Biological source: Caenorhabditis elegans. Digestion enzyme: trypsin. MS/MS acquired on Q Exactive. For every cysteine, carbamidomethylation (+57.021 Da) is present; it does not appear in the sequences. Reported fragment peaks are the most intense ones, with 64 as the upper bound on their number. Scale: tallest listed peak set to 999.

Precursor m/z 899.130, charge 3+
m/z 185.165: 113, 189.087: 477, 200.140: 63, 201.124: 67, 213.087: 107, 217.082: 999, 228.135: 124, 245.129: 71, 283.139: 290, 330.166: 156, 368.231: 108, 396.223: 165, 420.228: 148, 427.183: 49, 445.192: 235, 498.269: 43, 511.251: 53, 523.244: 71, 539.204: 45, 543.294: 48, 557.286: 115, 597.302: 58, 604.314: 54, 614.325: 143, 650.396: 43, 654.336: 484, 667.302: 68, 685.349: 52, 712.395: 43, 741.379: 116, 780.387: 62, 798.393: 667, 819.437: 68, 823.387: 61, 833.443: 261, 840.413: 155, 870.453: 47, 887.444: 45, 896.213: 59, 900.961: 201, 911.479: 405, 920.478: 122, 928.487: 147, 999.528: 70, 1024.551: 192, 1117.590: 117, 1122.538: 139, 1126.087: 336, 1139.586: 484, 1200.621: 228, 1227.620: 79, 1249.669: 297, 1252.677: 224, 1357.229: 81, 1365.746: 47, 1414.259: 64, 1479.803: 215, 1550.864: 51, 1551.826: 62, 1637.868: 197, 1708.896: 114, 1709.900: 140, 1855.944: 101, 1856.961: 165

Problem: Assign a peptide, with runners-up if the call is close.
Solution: {"SELDPANIFASANLIDIIGSPHCKL": "confident, 99%"}

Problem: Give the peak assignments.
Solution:
m/z 217.082: b2
m/z 798.393: y7
m/z 1139.586: y10
m/z 654.336: y5
m/z 189.087: a2
m/z 911.479: y8
m/z 1126.087: y21^2
m/z 283.139: internal PAN
m/z 445.192: b4
m/z 1252.677: y11
m/z 1479.803: y13
m/z 1637.868: y15
m/z 1024.551: y9
m/z 1856.961: y17 iso1
m/z 396.223: internal PANI
m/z 330.166: b3
m/z 840.413: b8
m/z 420.228: y3
m/z 928.487: y17^2
m/z 1709.900: y16 iso1
m/z 228.135: internal NI
m/z 1117.590: y21-17^2
m/z 741.379: y6
m/z 557.286: y4
m/z 1708.896: y16
m/z 213.087: internal DP
m/z 1855.944: y17
m/z 523.244: internal PHCK
m/z 819.437: y15^2
m/z 200.140: internal NI-28
m/z 780.387: y7-18
m/z 823.387: b8-17
m/z 1550.864: y14
m/z 427.183: b4-18
m/z 543.294: internal PANIF
m/z 1365.746: y12

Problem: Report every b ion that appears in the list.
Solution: b2, b3, b4 and b8.

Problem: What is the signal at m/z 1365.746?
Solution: The ion y12 accounts for m/z 1365.746: the last 12 residues (LIDIIGSPHCKL), charge 1+.